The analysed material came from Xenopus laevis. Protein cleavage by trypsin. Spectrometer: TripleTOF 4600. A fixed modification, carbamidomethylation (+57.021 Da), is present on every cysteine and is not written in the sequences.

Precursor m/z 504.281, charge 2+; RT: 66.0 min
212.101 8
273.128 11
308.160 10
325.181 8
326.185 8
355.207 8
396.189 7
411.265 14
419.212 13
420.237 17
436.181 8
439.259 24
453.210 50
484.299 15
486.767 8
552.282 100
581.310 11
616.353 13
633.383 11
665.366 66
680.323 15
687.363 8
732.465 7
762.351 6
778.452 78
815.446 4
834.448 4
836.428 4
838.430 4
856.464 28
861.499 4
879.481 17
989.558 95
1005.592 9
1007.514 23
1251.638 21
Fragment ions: 552.282 is y4, 778.452 is y6, 665.366 is y5, 453.210 is y3, 439.259 is b4-NH3, 212.101 is b2-H2O, 436.181 is y3-NH3, 815.446 is b7-H2O, 861.499 is y7-H2O
Peptide: QTLIVYDR, confident
Formula: C45H74N12O14 | Calculated mass: 1006.5447 Da | Cleavages seen: 4 of 7 | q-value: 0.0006